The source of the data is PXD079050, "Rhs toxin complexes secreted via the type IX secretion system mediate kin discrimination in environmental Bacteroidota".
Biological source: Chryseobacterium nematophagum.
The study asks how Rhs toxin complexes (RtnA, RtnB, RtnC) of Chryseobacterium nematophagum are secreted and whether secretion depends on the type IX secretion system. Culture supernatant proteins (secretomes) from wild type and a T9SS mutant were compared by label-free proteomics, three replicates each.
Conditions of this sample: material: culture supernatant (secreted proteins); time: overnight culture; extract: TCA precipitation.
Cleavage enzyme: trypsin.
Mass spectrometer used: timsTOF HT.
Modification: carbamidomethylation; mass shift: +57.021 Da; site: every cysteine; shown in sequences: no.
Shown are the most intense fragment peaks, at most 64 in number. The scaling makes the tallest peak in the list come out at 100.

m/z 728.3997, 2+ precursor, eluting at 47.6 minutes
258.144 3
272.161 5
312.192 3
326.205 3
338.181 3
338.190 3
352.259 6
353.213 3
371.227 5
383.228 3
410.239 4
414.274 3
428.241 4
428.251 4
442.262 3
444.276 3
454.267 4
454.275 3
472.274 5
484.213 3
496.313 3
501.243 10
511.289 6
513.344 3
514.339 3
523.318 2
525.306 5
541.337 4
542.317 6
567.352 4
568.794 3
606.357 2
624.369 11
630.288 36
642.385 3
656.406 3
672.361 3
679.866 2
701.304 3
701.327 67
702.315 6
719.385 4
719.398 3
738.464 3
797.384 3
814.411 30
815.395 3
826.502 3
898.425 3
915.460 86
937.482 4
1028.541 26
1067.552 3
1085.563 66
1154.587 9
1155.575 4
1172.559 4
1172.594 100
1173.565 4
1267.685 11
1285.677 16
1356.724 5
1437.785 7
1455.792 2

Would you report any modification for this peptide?
Nope.

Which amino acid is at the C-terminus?
R = arginine.

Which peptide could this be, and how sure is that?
{"VALSGLTLAEYYR": 0.99}

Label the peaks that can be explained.
258.144 -> int LSG; 272.161 -> int ALS; 338.181 -> y2+; 353.213 -> b4-H2O+; 371.227 -> b4+; 410.239 -> b5-H2O+; 428.251 -> b5+; 484.213 -> y3-NH3+; 501.243 -> y3+; 523.318 -> b6-H2O+; 541.337 -> b6+; 624.369 -> b7-H2O+; 630.288 -> y4+; 642.385 -> b7+; 701.327 -> y5+; 719.385 -> precursor-H2O++; 797.384 -> y6-NH3+; 814.411 -> y6+; 826.502 -> b9+; 898.425 -> y7-NH3+; 915.460 -> y7+; 1028.541 -> y8+; 1067.552 -> y9-H2O+; 1085.563 -> y9+; 1154.587 -> y10-H2O+; 1155.575 -> y10-NH3+; 1172.594 -> y10+; 1267.685 -> y11-H2O+; 1285.677 -> y11+; 1356.724 -> y12+; 1455.792 -> precursor+

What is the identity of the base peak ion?
m/z: 1172.594 | Ion: y10+ | Description: the last 10 residues (SGLTLAEYYR), charge 1+

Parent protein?
ATP synthase subunit beta (atpD, A0A3M7TGU0), residues 252 to 264.